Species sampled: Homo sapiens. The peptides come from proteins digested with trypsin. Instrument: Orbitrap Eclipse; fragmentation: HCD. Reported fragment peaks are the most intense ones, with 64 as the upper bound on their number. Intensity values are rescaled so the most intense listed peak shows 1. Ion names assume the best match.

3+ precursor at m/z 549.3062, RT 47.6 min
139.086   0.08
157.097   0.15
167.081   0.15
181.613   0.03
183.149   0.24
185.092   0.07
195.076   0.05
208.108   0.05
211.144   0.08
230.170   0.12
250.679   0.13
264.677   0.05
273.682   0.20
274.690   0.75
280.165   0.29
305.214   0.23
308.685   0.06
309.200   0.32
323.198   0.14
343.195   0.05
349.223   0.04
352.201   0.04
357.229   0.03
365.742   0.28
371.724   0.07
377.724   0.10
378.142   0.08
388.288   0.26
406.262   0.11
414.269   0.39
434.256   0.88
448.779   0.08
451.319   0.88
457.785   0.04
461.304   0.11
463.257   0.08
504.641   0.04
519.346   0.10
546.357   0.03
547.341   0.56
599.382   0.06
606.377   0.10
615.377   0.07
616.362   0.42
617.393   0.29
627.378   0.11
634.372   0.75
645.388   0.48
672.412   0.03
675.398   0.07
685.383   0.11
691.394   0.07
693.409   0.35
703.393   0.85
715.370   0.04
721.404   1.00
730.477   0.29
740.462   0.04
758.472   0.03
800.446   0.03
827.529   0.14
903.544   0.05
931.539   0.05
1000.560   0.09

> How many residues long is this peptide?
A total of 9 residues.

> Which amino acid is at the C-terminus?
Lysine (K)

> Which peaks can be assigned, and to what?
451.319 y1 +K(+304.21) | 274.690 y2²⁺ +P | 715.370 y3 +S(+79.97) | 463.257 y5²⁺ +PI | 434.256 b1 +(+304.21)-E | 547.341 b2 +L | 634.372 b3 +S | 721.404 b4 +S | 931.539 b6 +PI | 617.393 y3-H3PO4 | 309.200 y3-H3PO4²⁺ | 730.477 y4-H3PO4 | 365.742 y4-H3PO4²⁺ | 827.529 y5-H3PO4 | 414.269 y5-H3PO4²⁺ | 457.785 y6-H3PO4²⁺ | 616.362 b3-H2O | 703.393 b4-H2O | 800.446 b5-H2O | 1000.560 b7-H3PO4 | 406.262 a1 | 519.346 a2 | 606.377 a3 | 693.409 a4 | 903.544 a6 | 157.097 int. SP-CO | 167.081 int. SP-H2O | 183.149 int. PI-CO | 185.092 int. SP | 211.144 int. PI | 378.142 int. PIS(+79.97) | 305.214 intact tag

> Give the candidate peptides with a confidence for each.
(+304.21)-ELSSPIS(+79.97)PK(+304.21)
Confidence: 0.99

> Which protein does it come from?
Microtubule-associated protein 1A (MAP1A, P78559), residues 2016 to 2024.

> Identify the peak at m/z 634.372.
The peak at m/z 634.372 is the ion b3, which here means the first 3 residues (ELS), charge 1+.

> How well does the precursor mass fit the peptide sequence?
The computed m/z is 549.3068; the error is therefore -1.0 ppm.